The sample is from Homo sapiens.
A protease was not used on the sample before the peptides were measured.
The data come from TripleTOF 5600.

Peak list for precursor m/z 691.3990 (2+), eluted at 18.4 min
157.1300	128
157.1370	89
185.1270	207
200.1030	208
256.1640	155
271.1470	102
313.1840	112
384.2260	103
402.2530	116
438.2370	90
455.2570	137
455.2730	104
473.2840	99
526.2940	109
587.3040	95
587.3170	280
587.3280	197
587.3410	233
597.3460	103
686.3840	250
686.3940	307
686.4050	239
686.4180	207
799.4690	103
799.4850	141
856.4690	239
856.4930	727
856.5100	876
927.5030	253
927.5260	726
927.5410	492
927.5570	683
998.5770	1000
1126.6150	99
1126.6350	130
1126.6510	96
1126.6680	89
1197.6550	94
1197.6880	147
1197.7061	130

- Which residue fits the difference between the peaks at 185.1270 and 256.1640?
  For a gap of 71.0370, the match is alanine (A), with residue mass 71.0371.

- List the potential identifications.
    ALAQAAGLVNAGRIG [0.99]

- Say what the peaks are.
  185.13 → b2
200.10 → AQ internal
256.16 → b3
384.23 → b4
402.25 → y4
438.24 → b5-NH3
455.26 → b5
473.28 → y5
526.29 → b6
587.33 → y6
597.35 → b13(2+)
686.39 → y7
799.49 → y8
856.49 → y9
927.54 → y10
998.58 → y11
1126.64 → y12
1197.66 → y13